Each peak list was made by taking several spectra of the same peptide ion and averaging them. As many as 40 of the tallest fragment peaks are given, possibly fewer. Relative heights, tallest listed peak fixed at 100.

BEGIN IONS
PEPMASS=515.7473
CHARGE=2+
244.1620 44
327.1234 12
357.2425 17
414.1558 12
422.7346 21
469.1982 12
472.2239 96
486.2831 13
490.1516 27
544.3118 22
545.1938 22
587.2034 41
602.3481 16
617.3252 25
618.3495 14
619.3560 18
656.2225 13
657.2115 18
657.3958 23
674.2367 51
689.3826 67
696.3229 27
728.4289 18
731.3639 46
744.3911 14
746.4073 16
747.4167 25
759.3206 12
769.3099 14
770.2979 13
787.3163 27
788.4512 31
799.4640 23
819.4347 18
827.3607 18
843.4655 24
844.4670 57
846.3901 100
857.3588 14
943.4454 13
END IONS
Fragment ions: y2 (244.1620), internal PDN (327.1234), y3 (357.2425), b4 (414.1558), y8++ (472.2239), y4 (486.2831), internal DNME (490.1516), b5 (545.1938), internal PDNME (587.2034), y5 (617.3252), b6-H2O (656.2225), b6-NH3 (657.2115), b6 (674.2367), y6 (731.3639), a7 (759.3206), b7-H2O (769.3099), b7-NH3 (770.2979), b7 (787.3163), y7 (846.3901), y8 (943.4454)
Peptide: SPDNMEIPK
Conf.: secure, 99%
PTMs: none; Molecular formula: C43H71N11O16S; Monoisotopic mass: 1029.4801 Da; Backbone bonds with an ion: 7 of 8; Order not fixed by the main ion series: P8-K9

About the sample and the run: Species of origin: Zea mays. For these spectra the fragmentation method was CID.